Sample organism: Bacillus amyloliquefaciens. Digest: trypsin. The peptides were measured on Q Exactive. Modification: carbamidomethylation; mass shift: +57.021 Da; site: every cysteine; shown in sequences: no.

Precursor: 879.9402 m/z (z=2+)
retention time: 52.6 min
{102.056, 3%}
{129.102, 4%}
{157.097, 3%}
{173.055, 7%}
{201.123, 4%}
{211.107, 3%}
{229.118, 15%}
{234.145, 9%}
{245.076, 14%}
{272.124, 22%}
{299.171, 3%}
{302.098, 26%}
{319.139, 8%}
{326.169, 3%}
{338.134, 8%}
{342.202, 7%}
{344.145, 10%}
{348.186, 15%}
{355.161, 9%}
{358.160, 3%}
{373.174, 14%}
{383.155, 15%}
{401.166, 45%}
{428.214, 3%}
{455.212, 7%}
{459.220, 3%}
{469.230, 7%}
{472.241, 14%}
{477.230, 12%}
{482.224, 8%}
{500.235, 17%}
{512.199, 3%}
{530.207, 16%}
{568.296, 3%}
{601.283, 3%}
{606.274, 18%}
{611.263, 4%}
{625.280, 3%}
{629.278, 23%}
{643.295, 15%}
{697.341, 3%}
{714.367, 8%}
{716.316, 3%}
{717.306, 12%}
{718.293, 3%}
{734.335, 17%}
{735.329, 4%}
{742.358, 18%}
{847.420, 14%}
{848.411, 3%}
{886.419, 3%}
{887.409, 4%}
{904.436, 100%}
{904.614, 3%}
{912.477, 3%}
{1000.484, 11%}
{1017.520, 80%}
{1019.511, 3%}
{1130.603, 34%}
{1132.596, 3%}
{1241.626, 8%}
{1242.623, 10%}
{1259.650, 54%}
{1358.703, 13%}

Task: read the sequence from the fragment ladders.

Precursor: m/z 879.9402; charge: 2+; neutral mass: 1757.866 Da.

The y series goes from the C-terminus, and its starting value is water plus a proton (19.018):
y2 234.145: +215.127 = possibly K + S (order not shown)
y3 348.186: +114.041 = N
y4 477.230: +129.044 = E
y5 606.274: +129.044 = E
y6 734.335: +128.061 = Q
y7 847.420: +113.085 = L/I
y8 904.436: +57.016 = G
y9 1017.520: +113.084 = L/I
y10 1130.603: +113.083 = L/I
y11 1259.650: +129.047 = E
y12 1358.703: +99.053 = V
From the last y ion to the whole peptide (MH+): 400.17 = a gap, not read here

b-ion ladder, read starting at the N-terminus, from a single proton (1.007):
b? 157.097: +156.090 = possibly R, or G + V (order not shown)
b? 272.124: +115.027 = D
b? 401.166: +129.042 = E
b? 500.235: +99.069 = V
b? 629.278: +129.043 = E
b? 742.358: +113.080 = L/I

From these steps alone: <gap 156.090>DEVELLGLQEEN<gap 215.127>. Any L could be I.

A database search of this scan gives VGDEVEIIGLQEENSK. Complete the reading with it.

156.090 = VG (calculated 156.090)
215.127 = SK (calculated 215.127)
Peptide mass: 1757.868 Da (calculated).

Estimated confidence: 0.99
Peak labels: E immonium at 102.06 | a2 at 129.10 | b2 at 157.10 | internal-GD at 173.06 | internal-EV-CO at 201.12 | internal-EV-H2O at 211.11 | internal-EV at 229.12 | y2 at 234.15 | internal-DE at 245.08 | b3 at 272.12 | internal-GLQ at 299.17 | internal-GDE at 302.10 | internal-VEI at 342.20 | internal-DEV at 344.15 | y3 at 348.19 | internal-EVE at 358.16 | a4 at 373.17 | b4-H2O at 383.16 | b4 at 401.17 | internal-GLQE at 428.21 | y4-H2O at 459.22 | a5 at 472.24 | y4 at 477.23 | b5-H2O at 482.22 | b5 at 500.24 | a6 at 601.28 | y5 at 606.27 | b6-H2O at 611.26 | b6 at 629.28 | a7 at 714.37 | y6-H2O at 716.32 | y6-NH3 at 717.31 | y6 at 734.34 | b7 at 742.36 | y7 at 847.42 | y8-H2O at 886.42 | y8-NH3 at 887.41 | y8 at 904.44 | y9 at 1017.52 | y10 at 1130.60 | y11-H2O at 1241.63 | y11-NH3 at 1242.62 | y11 at 1259.65 | y12 at 1358.70